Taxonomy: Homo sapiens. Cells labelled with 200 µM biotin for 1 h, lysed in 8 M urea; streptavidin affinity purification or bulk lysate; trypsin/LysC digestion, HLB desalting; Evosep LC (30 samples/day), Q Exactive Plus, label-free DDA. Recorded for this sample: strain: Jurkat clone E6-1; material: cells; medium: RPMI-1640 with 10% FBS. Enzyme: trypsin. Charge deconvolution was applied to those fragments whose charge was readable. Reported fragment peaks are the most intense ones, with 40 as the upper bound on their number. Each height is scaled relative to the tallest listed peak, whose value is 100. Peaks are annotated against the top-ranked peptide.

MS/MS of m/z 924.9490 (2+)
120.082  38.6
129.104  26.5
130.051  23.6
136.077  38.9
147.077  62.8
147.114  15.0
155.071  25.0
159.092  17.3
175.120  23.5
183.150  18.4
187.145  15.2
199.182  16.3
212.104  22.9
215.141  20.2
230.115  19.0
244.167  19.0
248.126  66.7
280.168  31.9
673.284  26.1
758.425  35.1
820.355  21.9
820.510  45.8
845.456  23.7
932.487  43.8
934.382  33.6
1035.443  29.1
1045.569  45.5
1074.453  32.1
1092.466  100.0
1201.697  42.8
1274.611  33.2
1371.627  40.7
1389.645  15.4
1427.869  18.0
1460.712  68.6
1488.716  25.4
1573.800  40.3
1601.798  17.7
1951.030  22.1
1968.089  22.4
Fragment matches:
120.082 imm(F)
130.051 y1-NH3
147.077 y1
187.145 internal LT-CO
215.141 internal LT
230.115 y2-H2O
248.126 y2
673.284 b5
820.355 b6
1035.443 b8
1074.453 b9-H2O
1092.466 b9
1371.627 b12-H2O
1389.645 b12
1460.712 a13
1488.716 b13
1573.800 a14
1601.798 b14
Top hit: REEEEFNTGPLSVLTQ (99%)
Mods: none | Theoretical neutral mass: 1847.8901 Da | Error: -3.6 ppm | Backbone bonds with an ion: 8 of 15 | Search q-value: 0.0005 | From protein: Small nuclear ribonucleoprotein Sm D2 (SNRPD2, P62316) | Precursor neutral mass: 1847.883 Da | Peptide ends: one end was not made by the enzyme